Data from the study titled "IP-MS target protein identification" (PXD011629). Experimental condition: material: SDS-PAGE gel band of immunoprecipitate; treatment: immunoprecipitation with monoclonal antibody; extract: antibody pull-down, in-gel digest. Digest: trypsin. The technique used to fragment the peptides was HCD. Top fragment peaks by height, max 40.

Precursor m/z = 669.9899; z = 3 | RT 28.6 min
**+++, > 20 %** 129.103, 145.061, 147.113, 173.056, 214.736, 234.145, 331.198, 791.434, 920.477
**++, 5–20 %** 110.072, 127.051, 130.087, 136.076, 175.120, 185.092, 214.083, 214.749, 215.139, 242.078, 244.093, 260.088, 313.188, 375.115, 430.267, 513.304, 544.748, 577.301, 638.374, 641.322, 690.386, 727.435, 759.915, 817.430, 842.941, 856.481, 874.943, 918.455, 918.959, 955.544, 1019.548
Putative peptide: N(deam)GSDDQDKKVETLM(ox)VPSK - 98%
Monoisotopic mass: 2006.9467 Da | Mass error: +0.6 ppm | Bond coverage: 14 of 17 | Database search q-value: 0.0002 | Organism: Homo sapiens | Neutral mass: 2006.948 Da | Order taken from the database: N1-G2, Q6-D7
Peak identities: y(1)-H2O at 129.103, y(1)-NH3 at 130.087, a(2) at 145.061, y(1) at 147.113, b(2) at 173.056, int(PS) at 185.092, int(TL) at 215.139, y(2) at 234.145, b(3)-H2O at 242.078, int(DQ) at 244.093, b(3) at 260.088, y(3)-H2O at 313.188, y(3) at 331.198, b(4) at 375.115, y(4) at 430.267, y(5)-CH4SO at 513.304, b(10)^2+ at 544.748, y(5) at 577.301, y(11)^2+ at 638.374, y(6) at 690.386, y(7)-CH4SO at 727.435, y(13)^2+ at 759.915, y(7) at 791.434, y(14)^2+ at 817.430, y(15)-CH4SO^2+ at 842.941, y(8)-CH4SO at 856.481, y(15)^2+ at 874.943, y(16)^2+ at 918.455, y(16)^2+ M+1 at 918.959, y(8) at 920.477, y(9)-CH4SO at 955.544, y(9) at 1019.548